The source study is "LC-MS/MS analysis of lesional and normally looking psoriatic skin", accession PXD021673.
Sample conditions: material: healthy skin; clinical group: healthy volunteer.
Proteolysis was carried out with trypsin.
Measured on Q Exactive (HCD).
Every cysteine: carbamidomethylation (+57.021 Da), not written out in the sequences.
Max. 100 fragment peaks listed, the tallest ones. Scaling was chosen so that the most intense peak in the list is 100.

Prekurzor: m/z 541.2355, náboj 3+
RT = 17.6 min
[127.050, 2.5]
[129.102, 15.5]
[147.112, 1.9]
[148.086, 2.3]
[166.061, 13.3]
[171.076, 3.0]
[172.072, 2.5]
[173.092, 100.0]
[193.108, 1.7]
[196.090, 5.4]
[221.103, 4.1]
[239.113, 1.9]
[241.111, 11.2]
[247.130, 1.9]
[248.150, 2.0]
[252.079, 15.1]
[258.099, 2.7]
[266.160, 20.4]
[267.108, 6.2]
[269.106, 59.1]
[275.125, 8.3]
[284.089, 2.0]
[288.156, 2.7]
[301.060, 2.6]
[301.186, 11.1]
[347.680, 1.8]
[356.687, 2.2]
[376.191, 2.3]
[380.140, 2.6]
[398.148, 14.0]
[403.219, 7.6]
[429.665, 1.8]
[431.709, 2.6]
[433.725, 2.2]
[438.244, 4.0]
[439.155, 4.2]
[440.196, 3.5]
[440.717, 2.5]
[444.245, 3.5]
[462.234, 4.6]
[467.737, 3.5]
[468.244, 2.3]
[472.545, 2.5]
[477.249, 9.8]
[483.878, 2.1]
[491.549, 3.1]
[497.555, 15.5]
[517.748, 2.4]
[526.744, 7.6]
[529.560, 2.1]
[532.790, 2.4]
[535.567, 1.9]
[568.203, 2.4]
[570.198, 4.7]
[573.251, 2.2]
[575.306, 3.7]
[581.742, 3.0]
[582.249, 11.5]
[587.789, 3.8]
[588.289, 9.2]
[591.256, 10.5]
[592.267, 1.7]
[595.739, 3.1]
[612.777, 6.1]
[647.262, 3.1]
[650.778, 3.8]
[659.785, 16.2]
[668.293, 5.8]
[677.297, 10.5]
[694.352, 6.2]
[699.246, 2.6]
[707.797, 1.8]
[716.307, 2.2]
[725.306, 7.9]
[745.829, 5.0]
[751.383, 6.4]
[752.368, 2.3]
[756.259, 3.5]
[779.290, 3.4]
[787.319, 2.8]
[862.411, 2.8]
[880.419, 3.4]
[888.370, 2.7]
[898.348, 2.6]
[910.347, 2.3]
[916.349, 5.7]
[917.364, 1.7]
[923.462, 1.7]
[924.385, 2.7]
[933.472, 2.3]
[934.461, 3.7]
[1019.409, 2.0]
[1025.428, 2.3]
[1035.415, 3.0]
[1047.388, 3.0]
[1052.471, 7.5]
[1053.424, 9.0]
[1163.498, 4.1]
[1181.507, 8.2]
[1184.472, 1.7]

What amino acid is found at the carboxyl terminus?
Glycine, i.e. G.

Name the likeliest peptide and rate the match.
MHEGDEGPGHHHKPG
Reliability: 99%
Other candidates: none close

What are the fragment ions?
173.092 = y2, 269.106 = b2, 266.160 = int. HK, 497.555 = y14^3+, 398.148 = b3, 241.111 = a2, 301.186 = y3, 677.297 = y13^2+, 275.125 = int. HH, 725.306 = b13^2+, 403.219 = int. HHK, 526.744 = y10^2+, 267.108 = int. HE, 694.352 = int. PGHHHK, 612.777 = y12^2+, 668.293 = y13-H2O^2+, 745.829 = y14^2+, 570.198 = b5, 462.234 = y9^2+, 439.155 = int. HEGD, 438.244 = y4, 575.306 = y5, 756.259 = b7, 1047.388 = b10, 288.156 = y5^2+, 380.140 = b3-H2O, 699.246 = b6, 517.748 = y10-H2O^2+, 910.347 = b9, 752.368 = y7-NH3, 356.687 = y6^2+, 433.725 = y8^2+, 716.307 = b13-H2O^2+, 247.130 = int. HH-CO, 239.113 = int. HE-CO, 535.567 = precursor-NH3^3+, 1184.472 = b11, 923.462 = y9